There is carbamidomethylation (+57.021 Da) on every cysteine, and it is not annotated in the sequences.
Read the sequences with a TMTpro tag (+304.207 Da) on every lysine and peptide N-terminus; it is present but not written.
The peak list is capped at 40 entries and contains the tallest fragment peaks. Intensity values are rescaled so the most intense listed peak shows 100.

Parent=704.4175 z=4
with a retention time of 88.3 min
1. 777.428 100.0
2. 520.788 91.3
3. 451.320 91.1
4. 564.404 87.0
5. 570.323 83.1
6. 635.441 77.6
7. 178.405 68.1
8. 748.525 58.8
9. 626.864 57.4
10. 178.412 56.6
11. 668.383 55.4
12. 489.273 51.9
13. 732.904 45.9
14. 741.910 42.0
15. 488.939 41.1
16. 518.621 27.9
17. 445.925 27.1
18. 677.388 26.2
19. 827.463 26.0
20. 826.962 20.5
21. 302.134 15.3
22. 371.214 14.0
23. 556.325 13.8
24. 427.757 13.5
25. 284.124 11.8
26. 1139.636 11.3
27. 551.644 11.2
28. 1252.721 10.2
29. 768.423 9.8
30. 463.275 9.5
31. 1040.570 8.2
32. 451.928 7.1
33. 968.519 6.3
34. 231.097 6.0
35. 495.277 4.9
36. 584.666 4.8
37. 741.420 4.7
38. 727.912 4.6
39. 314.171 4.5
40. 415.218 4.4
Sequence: VHAELADVLTEAVVDSILAIK, 99%
PTMs: only the fixed ones; Molecular formula: C115[13C]14H218N26[15N]4O38; Precursor mass error: +0.3 ppm; Matched intensity: 76%; Cleavages seen: 14 of 20; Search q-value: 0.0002; Protein: T-complex protein 1 subunit zeta (CCT6A, P40227); Position in protein: 160-180
Explained peaks: 231.097 [int(TE)] | 284.124 [int(TEA-H2O)] | 302.134 [int(TEA)] | 314.171 [int(AEL)] | 371.214 [b(4)(2+)] | 415.218 [int(LTEA)] | 427.757 [b(5)(2+)] | 451.320 [y(1)] | 463.275 [b(6)(2+)] | 520.788 [b(7)(2+)] | 564.404 [y(2)] | 570.323 [b(8)(2+)] | 626.864 [b(9)(2+)] | 635.441 [y(3)] | 668.383 [b(10)-H2O(2+)] | 677.388 [b(10)(2+)] | 732.904 [b(11)-H2O(2+)] | 741.420 [b(4)] | 741.910 [b(11)(2+)] | 748.525 [y(4)] | 768.423 [b(12)-H2O(2+)] | 777.428 [b(12)(2+)] | 826.962 [b(13)(2+)] | 827.463 [b(13)(2+) M+1] | 968.519 [b(16)-H2O(2+)] | 1040.570 [b(7)] | 1139.636 [b(8)] | 1252.721 [b(9)]

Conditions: Taxon: Homo sapiens. Sample conditions: strain: HCT116; material: cell lysate; extract: soluble fraction after 48-58 °C heat gradient; multiplexed treatments: water control, O-acetyl-ADP-ribose, ADP-ribose, nicotinamide, NAD, AMP (1 mM each). Proteolysis: trypsin. Acquired on Orbitrap Fusion Lumos with HCD.